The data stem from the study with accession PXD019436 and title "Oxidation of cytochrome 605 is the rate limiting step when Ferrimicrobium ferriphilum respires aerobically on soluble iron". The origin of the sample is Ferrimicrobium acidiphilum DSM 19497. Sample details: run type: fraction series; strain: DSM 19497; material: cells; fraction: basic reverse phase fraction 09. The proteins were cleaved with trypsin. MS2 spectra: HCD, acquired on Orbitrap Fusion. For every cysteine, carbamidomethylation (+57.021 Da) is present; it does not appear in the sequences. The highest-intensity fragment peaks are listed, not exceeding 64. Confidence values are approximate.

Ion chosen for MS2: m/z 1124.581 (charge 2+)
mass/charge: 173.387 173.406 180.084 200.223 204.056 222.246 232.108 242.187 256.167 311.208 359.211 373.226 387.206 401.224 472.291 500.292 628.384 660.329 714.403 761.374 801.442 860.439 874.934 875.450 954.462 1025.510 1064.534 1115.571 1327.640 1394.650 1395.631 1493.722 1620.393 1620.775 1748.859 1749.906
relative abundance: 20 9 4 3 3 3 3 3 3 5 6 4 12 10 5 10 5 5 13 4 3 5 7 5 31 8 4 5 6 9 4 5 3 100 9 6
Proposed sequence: VVGMLKPEYEEIVTGEAEVR, probability 0.90
PTMs: none; Matched intensity: 59%; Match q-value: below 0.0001; Taxon: Ferrimicrobium acidiphilum; Neutral mass: 2247.147 Da
What each peak is: 242.187 is int(LK); 256.167 is b3+; 359.211 is a4+; 373.226 is int(MLK); 387.206 is b4+; 401.224 is int(VGML); 472.291 is a5+; 500.292 is b5+; 628.384 is b6+; 660.329 is y6+; 761.374 is y7+; 860.439 is y8+; 874.934 is y15++; 1025.510 is y18++; 1115.571 is prec-H2O++; 1620.775 is y14+; 1748.859 is y15+